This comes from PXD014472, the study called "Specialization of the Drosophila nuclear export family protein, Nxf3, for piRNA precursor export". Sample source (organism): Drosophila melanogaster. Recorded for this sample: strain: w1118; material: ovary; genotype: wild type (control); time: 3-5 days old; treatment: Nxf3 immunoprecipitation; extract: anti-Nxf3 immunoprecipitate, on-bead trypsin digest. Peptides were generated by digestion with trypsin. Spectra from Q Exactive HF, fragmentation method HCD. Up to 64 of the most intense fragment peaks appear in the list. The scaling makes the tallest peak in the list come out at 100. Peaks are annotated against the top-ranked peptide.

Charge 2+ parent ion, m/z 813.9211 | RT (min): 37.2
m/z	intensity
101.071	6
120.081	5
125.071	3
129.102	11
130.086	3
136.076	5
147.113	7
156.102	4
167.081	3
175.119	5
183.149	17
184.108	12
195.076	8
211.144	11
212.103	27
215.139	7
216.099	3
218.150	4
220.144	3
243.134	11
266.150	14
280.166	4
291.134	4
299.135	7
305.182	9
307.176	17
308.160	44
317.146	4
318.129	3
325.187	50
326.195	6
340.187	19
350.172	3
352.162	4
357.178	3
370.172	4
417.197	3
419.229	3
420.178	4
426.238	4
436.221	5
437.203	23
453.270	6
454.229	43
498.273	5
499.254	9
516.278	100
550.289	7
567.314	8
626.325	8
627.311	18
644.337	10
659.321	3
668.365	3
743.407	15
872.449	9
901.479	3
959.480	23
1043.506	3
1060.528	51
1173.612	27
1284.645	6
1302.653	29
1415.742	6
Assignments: 147.113 -> y1 | 218.150 -> y2 | 305.182 -> y3 | 419.229 -> y4 | 516.278 -> y5 | 644.337 -> y6 | 743.407 -> y7 | 872.449 -> y8 | 959.480 -> y9 | 1060.528 -> y10 | 1173.612 -> y11 | 1302.653 -> y12 | 1415.742 -> y13 | 212.103 -> b2 | 325.187 -> b3 | 454.229 -> b4 | 567.314 -> b5 | 668.365 -> b6 | 129.102 -> y1-H2O | 130.086 -> y1-NH3 | 498.273 -> y5-H2O | 499.254 -> y5-NH3 | 626.325 -> y6-H2O | 627.311 -> y6-NH3 | 1043.506 -> y10-NH3 | 1284.645 -> y12-H2O | 195.076 -> b2-NH3 | 307.176 -> b3-H2O | 308.160 -> b3-NH3 | 436.221 -> b4-H2O | 437.203 -> b4-NH3 | 550.289 -> b5-NH3 | 184.108 -> a2 | 426.238 -> a4 | 183.149 -> internal-PI-CO | 211.144 -> internal-PI | 215.139 -> internal-IT | 243.134 -> internal-IE | 299.135 -> internal-PNS | 318.129 -> internal-TSE | 340.187 -> internal-PIE | 357.178 -> internal-EVQ | 370.172 -> internal-PNSA | 417.197 -> internal-TSEV | 453.270 -> internal-PIEI | 101.071 -> imm(Q)
Putative IDs: {"NPIEITSEVQPNSAK": "99%"}
Intensity explained: 90%; Bond coverage: 13 of 14